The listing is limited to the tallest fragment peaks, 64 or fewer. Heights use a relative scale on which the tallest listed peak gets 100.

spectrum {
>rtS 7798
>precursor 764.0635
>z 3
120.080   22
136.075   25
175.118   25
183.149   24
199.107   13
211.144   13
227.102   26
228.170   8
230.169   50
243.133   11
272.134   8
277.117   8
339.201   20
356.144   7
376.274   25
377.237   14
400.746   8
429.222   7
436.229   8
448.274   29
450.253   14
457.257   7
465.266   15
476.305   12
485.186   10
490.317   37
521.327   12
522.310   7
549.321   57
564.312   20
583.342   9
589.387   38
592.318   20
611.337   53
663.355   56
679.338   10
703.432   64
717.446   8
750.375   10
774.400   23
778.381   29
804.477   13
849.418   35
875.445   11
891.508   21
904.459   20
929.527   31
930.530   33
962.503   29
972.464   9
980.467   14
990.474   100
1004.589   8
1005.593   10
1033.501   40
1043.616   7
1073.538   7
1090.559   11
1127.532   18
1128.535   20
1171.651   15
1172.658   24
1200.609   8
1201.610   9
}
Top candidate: [+229.1629]-FAYYTDPLQLADAGVFNR
Confidence: almost certain
PTMs: a TMT 6/10/11-plex tag on the N-terminus; Molecular formula: C104[13C]4H157N24[15N]O30; Theoretical neutral mass: 2289.1633 Da; Precursor mass error: +2.4 ppm; Bond coverage: 14 of 17; Source protein: GH18971p (Dmel\CG15772, Q9W483); Position in protein: 229-246; Protein's organism: Drosophila melanogaster; Neutral mass: 2289.169 Da; Residues whose order the peaks leave open: P7-L8, G14-V15, F16-N17
Matched peaks:
ion	m/z
imm(F)	120.08
imm(Y)	136.08
y1	175.12
tag ion	230.17
y2-NH3	272.13
internal-PLQ	339.20
b1	377.24
y3	436.23
b2	448.27
a3	583.34
y5	592.32
b3	611.34
y6	663.36
y14-NH3 2+	750.38
b4	774.40
y7	778.38
y8	849.42
b5	875.45
y9	962.50
b6-H2O	972.46
b6	990.47
y10-NH3	1073.54
y10	1090.56
b8	1200.61
b8 13C	1201.61

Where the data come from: The sample under study is from Drosophila melanogaster. Sample conditions: run type: fraction series; strain: w1118; material: thorax (skeletal muscle), male; mixed conditions: age 1 week and 8 weeks; fraction: 4. Protease: trypsin. How were the spectra acquired? On Orbitrap Fusion, using HCD.